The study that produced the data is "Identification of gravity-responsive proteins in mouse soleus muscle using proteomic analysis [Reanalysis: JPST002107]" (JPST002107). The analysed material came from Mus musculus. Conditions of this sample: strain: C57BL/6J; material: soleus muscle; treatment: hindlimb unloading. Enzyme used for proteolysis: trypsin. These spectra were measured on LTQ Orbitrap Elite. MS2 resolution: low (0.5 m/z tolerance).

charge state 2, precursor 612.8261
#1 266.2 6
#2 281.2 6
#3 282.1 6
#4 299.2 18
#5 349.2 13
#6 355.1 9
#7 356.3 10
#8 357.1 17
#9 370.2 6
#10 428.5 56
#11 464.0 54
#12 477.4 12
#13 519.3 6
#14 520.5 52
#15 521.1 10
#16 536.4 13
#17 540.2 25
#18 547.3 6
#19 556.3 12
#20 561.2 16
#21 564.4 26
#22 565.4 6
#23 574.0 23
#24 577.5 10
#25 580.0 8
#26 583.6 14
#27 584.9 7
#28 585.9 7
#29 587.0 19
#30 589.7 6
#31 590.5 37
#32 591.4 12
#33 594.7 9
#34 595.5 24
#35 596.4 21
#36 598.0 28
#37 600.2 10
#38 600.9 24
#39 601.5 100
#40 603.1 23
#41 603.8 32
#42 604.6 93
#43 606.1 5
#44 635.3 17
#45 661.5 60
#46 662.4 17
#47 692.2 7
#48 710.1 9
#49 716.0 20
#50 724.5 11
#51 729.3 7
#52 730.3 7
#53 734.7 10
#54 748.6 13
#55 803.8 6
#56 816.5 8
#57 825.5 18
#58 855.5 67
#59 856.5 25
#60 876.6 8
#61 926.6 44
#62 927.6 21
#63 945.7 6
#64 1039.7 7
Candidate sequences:
  NALAH(cam)ALQSSR: 0.90
Calculated monoisotopic mass: 1223.6371 Da
Explained intensity: 50%
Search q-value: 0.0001
Order taken from the database: N1-A2, S9-R11
Fragment assignments: 281.2: b3-H2O, 282.1: b3-NH3, 299.2: b3, 349.2: y3, 370.2: b4, 428.5: y7++, 464.0: y8++, 477.4: y4, 520.5: y9++, 536.4: a5, 547.3: b5-NH3, 564.4: b5, 565.4: b5 isotope, 590.5: y5, 591.4: y5 isotope, 603.8: precursor-H2O++, 635.3: b6, 661.5: y6, 662.4: y6 isotope, 748.6: b7, 855.5: y7, 856.5: y7 isotope, 876.6: b8, 926.6: y8, 927.6: y8 isotope, 945.7: b9-H2O, 1039.7: y9